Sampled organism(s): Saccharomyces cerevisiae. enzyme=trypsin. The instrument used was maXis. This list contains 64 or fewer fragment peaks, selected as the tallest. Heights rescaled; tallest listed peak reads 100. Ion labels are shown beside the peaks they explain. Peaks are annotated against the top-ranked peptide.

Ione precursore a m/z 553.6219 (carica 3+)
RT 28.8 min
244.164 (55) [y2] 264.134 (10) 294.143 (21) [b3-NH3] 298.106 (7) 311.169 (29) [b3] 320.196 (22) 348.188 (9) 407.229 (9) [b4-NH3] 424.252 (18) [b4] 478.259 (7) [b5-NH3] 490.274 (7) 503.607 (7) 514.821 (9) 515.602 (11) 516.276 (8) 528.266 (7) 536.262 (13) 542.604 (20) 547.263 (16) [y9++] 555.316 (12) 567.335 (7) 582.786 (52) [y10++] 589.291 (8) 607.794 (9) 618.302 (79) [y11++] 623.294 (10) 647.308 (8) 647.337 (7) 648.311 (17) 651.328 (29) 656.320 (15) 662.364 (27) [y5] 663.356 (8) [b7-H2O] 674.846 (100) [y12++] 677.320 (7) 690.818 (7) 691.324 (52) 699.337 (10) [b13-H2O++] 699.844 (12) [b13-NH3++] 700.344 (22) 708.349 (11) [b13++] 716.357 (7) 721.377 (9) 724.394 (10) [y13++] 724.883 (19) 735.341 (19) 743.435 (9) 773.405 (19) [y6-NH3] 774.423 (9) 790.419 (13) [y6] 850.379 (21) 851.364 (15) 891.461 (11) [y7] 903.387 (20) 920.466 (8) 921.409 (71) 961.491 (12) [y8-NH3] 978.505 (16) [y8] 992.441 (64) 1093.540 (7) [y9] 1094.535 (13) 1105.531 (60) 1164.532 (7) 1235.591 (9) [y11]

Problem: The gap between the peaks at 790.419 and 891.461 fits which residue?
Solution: Gap 101.042: threonine (T), residue mass 101.048.

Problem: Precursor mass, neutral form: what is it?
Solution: In daltons, 1657.844, from (m/z − 1.00728) × 3.

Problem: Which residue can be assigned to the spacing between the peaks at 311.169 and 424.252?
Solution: With a residue mass of 113.084, leucine or isoleucine (L/I) matches the gap of 113.083.

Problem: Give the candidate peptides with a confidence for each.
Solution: NPVLAAN[Deamidated]STQFRDPK
Confidence: 0.99
Other candidates: none